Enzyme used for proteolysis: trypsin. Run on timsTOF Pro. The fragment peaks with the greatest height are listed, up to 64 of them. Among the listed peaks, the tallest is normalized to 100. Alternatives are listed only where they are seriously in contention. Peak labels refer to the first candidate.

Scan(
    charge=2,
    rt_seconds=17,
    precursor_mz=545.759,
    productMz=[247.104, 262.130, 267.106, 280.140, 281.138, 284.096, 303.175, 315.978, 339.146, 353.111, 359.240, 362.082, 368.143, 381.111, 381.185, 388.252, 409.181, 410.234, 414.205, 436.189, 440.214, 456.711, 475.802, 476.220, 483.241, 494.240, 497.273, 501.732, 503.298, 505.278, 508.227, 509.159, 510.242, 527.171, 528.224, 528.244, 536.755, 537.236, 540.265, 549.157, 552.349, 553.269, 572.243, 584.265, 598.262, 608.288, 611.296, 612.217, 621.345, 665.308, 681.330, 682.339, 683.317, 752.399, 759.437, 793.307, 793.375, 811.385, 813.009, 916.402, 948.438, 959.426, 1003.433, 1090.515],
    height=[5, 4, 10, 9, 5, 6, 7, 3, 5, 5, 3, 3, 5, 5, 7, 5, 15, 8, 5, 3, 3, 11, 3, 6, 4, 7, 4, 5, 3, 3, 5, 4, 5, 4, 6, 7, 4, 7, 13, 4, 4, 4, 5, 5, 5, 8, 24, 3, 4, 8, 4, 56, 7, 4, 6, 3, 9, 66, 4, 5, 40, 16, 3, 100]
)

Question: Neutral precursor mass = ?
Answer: The neutral mass is 1089.503 Da, from (m/z − 1.00728) × 2.

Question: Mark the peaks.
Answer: p = 1090.515, y8 = 811.385, y7 = 682.339, y9 = 948.438, y6 = 611.296, b4 = 409.181, y5 = 540.265, y8-H2O = 793.375, b3 = 280.140, b7 = 608.288, y7-NH3 = 665.308, a4 = 381.185, y10(2+) = 510.242, b10 = 916.402, y10-NH3(2+) = 501.732, y4 = 483.241, b3-H2O = 262.130, p-H2O(2+) = 536.755

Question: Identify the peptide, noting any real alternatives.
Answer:
* AAHEAAGNGHR: near certain

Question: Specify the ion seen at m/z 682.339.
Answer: At m/z 682.339 the ion is y7, which denotes the last 7 residues (AAGNGHR), charge 1+.

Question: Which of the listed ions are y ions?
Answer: y4, y5, y6, y7, y8, y9 and y10.

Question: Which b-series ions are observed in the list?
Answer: b3, b4, b7 and b10.